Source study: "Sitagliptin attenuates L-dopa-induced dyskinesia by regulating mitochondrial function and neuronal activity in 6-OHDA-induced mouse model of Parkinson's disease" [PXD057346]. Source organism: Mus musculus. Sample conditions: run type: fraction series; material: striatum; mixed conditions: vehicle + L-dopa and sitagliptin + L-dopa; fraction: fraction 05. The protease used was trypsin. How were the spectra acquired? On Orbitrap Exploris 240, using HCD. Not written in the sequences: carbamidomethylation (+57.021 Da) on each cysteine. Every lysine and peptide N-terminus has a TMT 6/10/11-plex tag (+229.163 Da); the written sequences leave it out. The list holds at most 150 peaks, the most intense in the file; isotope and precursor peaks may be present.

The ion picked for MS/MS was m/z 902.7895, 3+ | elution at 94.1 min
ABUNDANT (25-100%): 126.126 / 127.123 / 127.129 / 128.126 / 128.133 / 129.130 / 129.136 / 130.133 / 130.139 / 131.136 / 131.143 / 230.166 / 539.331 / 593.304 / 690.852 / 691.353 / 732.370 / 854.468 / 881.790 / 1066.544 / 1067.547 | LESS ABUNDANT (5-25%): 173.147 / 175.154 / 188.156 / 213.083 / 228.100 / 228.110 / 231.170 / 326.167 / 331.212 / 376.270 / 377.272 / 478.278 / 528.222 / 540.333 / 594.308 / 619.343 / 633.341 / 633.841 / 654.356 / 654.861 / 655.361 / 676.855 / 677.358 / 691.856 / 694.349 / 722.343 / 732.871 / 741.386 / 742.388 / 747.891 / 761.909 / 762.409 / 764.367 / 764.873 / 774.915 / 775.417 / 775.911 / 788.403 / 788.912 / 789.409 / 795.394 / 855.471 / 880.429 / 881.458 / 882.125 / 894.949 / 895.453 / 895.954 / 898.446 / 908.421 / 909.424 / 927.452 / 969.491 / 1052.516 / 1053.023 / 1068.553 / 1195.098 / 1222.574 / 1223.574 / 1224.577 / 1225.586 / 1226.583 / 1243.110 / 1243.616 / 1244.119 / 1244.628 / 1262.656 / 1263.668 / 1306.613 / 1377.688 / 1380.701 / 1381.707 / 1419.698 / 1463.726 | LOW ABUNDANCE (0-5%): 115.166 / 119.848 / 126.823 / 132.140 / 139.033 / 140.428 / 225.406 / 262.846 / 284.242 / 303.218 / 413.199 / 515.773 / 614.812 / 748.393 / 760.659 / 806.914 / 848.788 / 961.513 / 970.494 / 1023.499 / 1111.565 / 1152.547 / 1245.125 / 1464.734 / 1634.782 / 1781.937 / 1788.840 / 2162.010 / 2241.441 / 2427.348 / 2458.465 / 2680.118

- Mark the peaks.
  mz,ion
376.270,y(1)
539.331,y(2)
654.356,y(3)
741.386,y(4)
854.468,y(5)
969.491,y(6)
1066.544,y(7)
331.212,b(1)
478.278,b(2)
593.304,b(3)
722.343,b(4)
908.421,b(5)
633.341,b(6)^2+
1380.701,b(7)
690.852,b(7)^2+
764.367,b(8)^2+
1262.656,y(9)-CH4SO
1377.688,y(10)-CH4SO
1463.726,b(8)-CH4SO
303.218,a(1)
694.349,a(4)
880.429,a(5)
881.458,p-CH4SO^3+
213.083,PD internal
326.167,IPD internal
413.199,PDLS internal
528.222,PDLSD internal
788.403,DEWK internal
230.166,cleaved tag
126.126,reporter ion
127.123,reporter ion
127.129,reporter ion
128.126,reporter ion
128.133,reporter ion
129.130,reporter ion
129.136,reporter ion
130.133,reporter ion
130.139,reporter ion
131.136,reporter ion
131.143,reporter ion
132.140,reporter ion 13C
231.170,cleaved tag 13C
377.272,y(1) 13C
540.333,y(2) 13C
594.308,b(3) 13C
633.841,b(6)^2+ 13C
655.361,y(3) 13C
691.353,b(7)^2+ 13C
691.856,b(7)^2+ 13C2
742.388,y(4) 13C
764.873,b(8)^2+ 13C
855.471,y(5) 13C
881.790,p-CH4SO^3+ 13C
882.125,p-CH4SO^3+ 13C2
909.424,b(5) 13C
970.494,y(6) 13C
1067.547,y(7) 13C
1068.553,y(7) 13C2
1263.668,y(9)-CH4SO 13C
1381.707,b(7) 13C
1464.734,b(8)-CH4SO 13C

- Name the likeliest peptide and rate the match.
  TFDEWKDM[Oxidation]IPDLSDYK (prob. 0.99)

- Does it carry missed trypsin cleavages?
  The number of missed sites is 1: after K6.

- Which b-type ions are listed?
  b1, b2, b3, b4, b5, b6, b7 and b8.